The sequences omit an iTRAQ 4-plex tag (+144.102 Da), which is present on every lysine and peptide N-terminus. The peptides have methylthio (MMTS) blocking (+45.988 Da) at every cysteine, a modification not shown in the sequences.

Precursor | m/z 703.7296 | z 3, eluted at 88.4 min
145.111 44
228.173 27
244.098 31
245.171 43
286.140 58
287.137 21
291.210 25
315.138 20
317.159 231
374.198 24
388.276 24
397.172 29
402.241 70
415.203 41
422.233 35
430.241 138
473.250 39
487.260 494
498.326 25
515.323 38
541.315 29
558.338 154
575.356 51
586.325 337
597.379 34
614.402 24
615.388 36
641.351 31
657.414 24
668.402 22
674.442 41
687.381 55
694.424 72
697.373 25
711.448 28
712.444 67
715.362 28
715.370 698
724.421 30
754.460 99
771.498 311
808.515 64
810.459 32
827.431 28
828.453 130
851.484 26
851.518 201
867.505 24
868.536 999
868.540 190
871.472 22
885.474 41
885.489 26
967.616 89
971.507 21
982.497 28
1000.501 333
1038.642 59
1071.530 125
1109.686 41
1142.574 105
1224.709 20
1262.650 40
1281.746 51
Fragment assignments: b6 at 715.370, b4 at 487.260, b5 at 586.325, b9 at 1000.501, y5 at 771.498, b2 at 317.159, y6-NH3 at 851.518, y6 at 868.540, y3-NH3 at 558.338, b3 at 430.241, b7 at 828.453, b10 at 1071.530, b11 at 1142.574, y5-NH3 at 754.460, y7 at 967.616, a3 at 402.241, y8 at 1038.642, DLG internal at 286.140, y11 at 1281.746, y4 at 674.442, b8 at 885.474, y9 at 1109.686, PVQK internal at 597.379, b7-H2O at 810.459, b9-H2O at 982.497, b6-H2O at 697.373, y4-NH3 at 657.414, y10 at 1224.709
Top candidate: GDLGVEIGDAAVPPVQKR (confidence 99%)
PTMs: only the fixed ones; Elemental formula: C87[13C]6H157N25[15N]2O28; Precursor mass error: -7.8 ppm; Share of listed intensity explained: 66%; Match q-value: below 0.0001; Order not fixed by the main ion series: G1-D2, V15-R18

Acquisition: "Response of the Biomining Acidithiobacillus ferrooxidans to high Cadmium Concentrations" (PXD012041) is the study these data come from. The material is from Acidithiobacillus ferrooxidans ATCC 53993. Experimental condition: strain: ATCC 53993; material: cells; itraq mix: control (114), adapted to 100 mM CdSO4 (115), 60 min shock in 75 mM CdSO4 (116). The protease here was trypsin. Note that the instrument was TripleTOF 5600.